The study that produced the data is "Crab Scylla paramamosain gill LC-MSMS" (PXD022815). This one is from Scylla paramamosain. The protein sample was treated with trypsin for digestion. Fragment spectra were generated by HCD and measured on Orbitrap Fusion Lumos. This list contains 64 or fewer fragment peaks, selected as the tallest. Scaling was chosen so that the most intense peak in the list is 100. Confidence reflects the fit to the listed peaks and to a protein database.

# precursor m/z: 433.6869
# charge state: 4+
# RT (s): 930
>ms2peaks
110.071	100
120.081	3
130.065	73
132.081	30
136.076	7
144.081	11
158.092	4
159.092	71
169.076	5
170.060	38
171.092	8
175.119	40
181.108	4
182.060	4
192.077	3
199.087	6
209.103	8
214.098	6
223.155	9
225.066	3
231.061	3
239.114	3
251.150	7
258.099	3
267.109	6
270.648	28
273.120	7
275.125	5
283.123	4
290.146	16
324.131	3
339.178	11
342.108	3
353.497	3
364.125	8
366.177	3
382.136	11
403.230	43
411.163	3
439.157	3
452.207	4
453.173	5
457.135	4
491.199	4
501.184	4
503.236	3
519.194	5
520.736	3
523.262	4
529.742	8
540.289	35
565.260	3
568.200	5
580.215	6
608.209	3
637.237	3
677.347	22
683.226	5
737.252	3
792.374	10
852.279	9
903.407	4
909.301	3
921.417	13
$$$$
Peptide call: WWDDAHEDHHIDR, probability 99%
Elemental formula: C76H98N24O24; Theoretical neutral mass: 1730.7186 Da; Matched intensity: 67%; Bond coverage: 9 of 12; Peptide ends: one end was not made by the enzyme; Order not shown by the fragments: W1-D4
Peak identities:
175.119	y1
290.146	y2
403.230	y3
540.289	y4
270.648	y4++
677.347	y5
339.178	y5++
792.374	y6
921.417	y7
529.742	y8++
353.497	y8+++
565.260	y9++
158.092	y1-NH3
273.120	y2-NH3
523.262	y4-NH3
903.407	y7-H2O
452.207	y7-H2O++
520.736	y8-H2O++
519.194	b8-H2O++
181.108	internal AH-CO
209.103	internal AH
223.155	internal HI-CO
231.061	internal DD
239.114	internal HE-CO
251.150	internal HI
267.109	internal HE
275.125	internal HH
324.131	internal DAH
364.125	internal HED-H2O
366.177	internal HID
382.136	internal HED
439.157	internal DDAH
453.173	internal DAHE
503.236	internal DHHI
110.071	imm(H)
159.092	imm(W)